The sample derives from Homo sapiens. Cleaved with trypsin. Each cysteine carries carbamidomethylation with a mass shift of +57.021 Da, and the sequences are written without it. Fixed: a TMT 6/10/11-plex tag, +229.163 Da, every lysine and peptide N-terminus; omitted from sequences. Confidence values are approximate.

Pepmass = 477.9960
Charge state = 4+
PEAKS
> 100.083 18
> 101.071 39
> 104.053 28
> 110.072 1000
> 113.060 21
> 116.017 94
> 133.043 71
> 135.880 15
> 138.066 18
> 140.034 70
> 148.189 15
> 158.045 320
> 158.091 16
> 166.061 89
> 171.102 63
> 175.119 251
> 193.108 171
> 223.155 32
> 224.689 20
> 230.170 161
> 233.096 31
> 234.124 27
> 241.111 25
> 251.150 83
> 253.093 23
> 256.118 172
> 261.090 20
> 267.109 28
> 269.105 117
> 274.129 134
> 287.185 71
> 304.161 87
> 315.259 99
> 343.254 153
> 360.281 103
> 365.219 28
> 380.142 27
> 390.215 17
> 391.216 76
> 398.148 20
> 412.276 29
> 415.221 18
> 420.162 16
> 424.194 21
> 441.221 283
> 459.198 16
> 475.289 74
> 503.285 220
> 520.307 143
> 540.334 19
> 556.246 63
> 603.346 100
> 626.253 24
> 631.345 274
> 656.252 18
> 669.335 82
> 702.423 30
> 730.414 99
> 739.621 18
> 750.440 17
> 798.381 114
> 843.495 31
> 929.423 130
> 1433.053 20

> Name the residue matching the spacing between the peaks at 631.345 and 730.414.
A residue mass of 99.068, that of valine (V), matches the observed gap of 99.069.

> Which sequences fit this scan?
LCQVIHMELDHER
Match confidence: high, 99%
Alternatives: -

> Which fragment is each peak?
imm. Q (101.071); imm. M (104.053); imm. H (110.072); imm. C(cam) (133.043); y1-NH3 (158.091); y1 (175.119); internal IH-CO (223.155); intact tag (230.170); internal ME-CO (233.096); internal HM-CO (241.111); internal IH (251.150); internal DH (253.093); internal ME (261.090); internal HE (267.109); internal HM (269.105); y2 (304.161); a1 (315.259); b1 (343.254); internal HME-H2O (380.142); internal HME (398.148); y3-NH3 (424.194); y3 (441.221); a2 (475.289); b2 (503.285); y4 (556.246); a3 (603.346); b3 (631.345); y5 (669.335); b4 (730.414); y6 (798.381); b5 (843.495); y7 (929.423)